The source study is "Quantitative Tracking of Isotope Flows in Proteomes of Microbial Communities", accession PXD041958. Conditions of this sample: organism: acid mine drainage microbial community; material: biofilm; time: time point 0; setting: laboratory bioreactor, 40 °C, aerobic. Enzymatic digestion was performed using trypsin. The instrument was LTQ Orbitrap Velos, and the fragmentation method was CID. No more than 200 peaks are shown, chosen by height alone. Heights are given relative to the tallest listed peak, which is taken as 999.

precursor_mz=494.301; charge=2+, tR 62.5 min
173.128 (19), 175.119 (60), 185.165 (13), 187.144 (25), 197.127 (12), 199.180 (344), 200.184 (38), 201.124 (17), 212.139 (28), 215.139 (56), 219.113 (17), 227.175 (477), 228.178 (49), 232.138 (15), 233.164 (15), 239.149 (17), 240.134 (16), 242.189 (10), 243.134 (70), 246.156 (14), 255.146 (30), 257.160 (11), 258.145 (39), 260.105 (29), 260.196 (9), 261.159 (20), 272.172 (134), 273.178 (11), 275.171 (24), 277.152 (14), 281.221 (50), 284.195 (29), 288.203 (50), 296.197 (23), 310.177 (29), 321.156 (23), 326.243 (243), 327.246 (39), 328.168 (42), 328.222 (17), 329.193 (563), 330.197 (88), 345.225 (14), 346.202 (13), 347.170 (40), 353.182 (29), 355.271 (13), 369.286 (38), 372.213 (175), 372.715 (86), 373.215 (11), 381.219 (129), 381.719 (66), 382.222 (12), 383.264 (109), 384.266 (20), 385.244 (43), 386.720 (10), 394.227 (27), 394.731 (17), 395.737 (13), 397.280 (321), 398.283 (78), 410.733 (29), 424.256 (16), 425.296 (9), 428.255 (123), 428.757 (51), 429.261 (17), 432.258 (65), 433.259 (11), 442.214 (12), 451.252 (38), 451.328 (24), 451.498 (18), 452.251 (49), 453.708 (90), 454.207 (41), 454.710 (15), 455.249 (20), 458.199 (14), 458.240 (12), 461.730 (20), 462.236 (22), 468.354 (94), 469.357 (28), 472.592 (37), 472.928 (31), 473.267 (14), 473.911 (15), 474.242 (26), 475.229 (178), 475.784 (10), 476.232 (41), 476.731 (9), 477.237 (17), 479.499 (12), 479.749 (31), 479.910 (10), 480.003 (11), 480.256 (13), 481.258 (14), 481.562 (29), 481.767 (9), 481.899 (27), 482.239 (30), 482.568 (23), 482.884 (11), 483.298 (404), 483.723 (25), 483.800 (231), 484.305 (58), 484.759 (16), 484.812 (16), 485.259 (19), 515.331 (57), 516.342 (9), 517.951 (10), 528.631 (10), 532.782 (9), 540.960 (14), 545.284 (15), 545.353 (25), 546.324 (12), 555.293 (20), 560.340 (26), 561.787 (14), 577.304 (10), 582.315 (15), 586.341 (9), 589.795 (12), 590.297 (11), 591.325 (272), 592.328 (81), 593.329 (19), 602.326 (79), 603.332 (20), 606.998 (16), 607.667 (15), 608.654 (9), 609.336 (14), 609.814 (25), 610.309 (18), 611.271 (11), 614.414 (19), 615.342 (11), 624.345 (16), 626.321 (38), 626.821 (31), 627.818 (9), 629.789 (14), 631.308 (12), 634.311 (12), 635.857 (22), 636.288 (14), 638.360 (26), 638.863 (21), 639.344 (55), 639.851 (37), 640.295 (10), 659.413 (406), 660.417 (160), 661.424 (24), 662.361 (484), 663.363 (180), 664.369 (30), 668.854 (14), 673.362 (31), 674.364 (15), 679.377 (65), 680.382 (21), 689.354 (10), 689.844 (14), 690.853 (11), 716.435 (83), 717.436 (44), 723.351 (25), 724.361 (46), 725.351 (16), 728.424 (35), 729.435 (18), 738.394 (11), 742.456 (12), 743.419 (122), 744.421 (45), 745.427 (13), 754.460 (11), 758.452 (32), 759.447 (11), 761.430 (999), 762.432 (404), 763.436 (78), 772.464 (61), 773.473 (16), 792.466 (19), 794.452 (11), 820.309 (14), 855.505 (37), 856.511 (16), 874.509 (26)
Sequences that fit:
1. ILVAVYGPR [99%]
Intensity explained: 58%
Order not fixed by the main ion series: V5-Y6
What each peak is: 175.119 = y1, 199.180 = a2, 200.184 = a2 iso1, 227.175 = b2, 228.178 = b2 iso1, 255.146 = y2-NH3, 272.172 = y2, 273.178 = y2 iso1, 284.195 = int(LVA), 326.243 = b3, 327.246 = b3 iso1, 329.193 = y3, 330.197 = y3 iso1, 369.286 = a4, 381.219 = y7++, 381.719 = y7++ iso1, 382.222 = y7++ iso2, 383.264 = int(LVAV), 384.266 = int(LVAV) iso1, 397.280 = b4, 398.283 = b4 iso1, 474.242 = y4-H2O, 475.229 = y4-NH3, 476.232 = y4-NH3 iso1, 477.237 = y4-NH3 iso2, 591.325 = y5, 592.328 = y5 iso1, 593.329 = y5 iso2, 659.413 = b6, 660.417 = b6 iso1, 661.424 = b6 iso2, 662.361 = y6, 663.363 = y6 iso1, 664.369 = y6 iso2, 716.435 = b7, 717.436 = b7 iso1, 761.430 = y7, 762.432 = y7 iso1, 763.436 = y7 iso2, 874.509 = y8